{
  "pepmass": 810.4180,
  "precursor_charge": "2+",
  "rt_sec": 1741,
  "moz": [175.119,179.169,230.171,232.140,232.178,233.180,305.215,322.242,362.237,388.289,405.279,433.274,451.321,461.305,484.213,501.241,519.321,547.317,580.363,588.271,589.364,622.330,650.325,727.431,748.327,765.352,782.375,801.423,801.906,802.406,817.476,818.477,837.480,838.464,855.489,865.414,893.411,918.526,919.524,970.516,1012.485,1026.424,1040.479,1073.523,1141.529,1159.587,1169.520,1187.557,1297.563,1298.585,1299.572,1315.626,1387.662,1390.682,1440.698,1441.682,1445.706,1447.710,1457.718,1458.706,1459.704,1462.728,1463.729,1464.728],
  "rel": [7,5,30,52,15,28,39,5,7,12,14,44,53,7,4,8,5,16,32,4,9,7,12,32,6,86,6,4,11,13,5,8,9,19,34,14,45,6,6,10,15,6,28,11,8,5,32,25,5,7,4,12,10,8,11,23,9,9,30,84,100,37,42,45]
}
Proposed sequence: [TMTpro]-QNCDQFEK[TMTpro]
Probability correct: 99%
Not ruled out: none close
Modified residues: a TMTpro tag on the N-terminus and a TMTpro tag on K8
Monoisotopic mass: 1618.8270 Da
Share of listed intensity explained: 46%
Cleavages seen: 7 of 7
Source protein: Albumin (ALB, P02769)
Order taken from the database: none
Peak identities:
  451.321 y1
  580.363 y2
  727.431 y3
  855.489 y4
  970.516 y5
  1073.523 y6
  433.274 b1
  547.317 b2
  650.325 b3
  765.352 b4
  893.411 b5
  1040.479 b6
  1169.520 b7
  837.480 y4-H2O
  838.464 y4-NH3
  748.327 b4-NH3
  405.279 a1
  519.321 a2
  622.330 a3
  865.414 a5
  1012.485 a6
  1141.529 a7
  801.423 parent-H2O++
  801.906 parent-NH3++
  305.215 cleaved tag
  802.406 parent-NH3++ 13C

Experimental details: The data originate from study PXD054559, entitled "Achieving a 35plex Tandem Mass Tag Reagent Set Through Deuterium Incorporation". Biological source: Homo sapiens. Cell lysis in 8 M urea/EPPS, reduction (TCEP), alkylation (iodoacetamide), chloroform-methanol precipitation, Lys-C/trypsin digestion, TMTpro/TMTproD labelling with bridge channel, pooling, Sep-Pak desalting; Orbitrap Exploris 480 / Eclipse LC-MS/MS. Conditions of this sample: material: cells. Digestion enzyme: trypsin. Fragmentation technique: HCD.